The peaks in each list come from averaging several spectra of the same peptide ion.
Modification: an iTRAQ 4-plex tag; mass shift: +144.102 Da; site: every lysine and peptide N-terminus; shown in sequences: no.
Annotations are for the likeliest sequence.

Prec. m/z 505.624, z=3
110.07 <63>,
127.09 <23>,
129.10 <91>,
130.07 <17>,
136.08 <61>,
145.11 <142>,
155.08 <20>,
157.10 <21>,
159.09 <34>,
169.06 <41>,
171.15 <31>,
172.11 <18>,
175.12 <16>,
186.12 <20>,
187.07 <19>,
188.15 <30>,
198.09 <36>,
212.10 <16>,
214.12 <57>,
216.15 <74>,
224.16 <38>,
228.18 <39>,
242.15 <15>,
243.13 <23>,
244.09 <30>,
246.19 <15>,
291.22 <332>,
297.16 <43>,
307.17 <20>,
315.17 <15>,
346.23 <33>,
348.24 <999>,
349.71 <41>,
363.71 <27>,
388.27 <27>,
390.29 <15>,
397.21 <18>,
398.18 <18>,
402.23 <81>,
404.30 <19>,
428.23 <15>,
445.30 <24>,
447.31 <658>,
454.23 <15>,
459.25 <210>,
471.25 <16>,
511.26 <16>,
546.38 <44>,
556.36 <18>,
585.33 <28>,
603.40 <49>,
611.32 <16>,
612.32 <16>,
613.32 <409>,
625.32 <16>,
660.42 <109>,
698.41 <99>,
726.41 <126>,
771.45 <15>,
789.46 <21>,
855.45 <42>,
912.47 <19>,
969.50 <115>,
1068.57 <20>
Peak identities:
internal GP-CO	127.09
internal GV-CO	129.10
tag ion	145.11
internal GP	155.08
internal GV	157.10
W immonium	159.09
internal EG-H2O	169.06
internal EG	187.07
a1+	188.15
internal GPG	212.10
internal GGV	214.12
b1+	216.15
y3++	224.16
internal LE	243.13
internal EGG	244.09
y1+	291.22
y2+	348.24
internal PGLE	397.21
internal WGPG	398.18
b2+	402.23
y3+	447.31
internal PGLEG	454.23
b3+	459.25
internal PGLEGG	511.26
y4+	546.38
a5+	585.33
y5+	603.40
b5+	613.32
y6+	660.42
a6+	698.41
b6+	726.41
y7-H2O+	771.45
y7+	789.46
b7+	855.45
b8+	912.47
b9+	969.50
b10+	1068.57
Putative IDs: {"AWGPGLEGGVVGK": "99%"}
PTMs: only the fixed ones; Elemental formula: C64[13C]6H111N17[15N]2O18; Explained intensity: 86%; Stretches of unproven order: P4-G5

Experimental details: Taxon: Plasmodium falciparum. How were the ions fragmented? By HCD.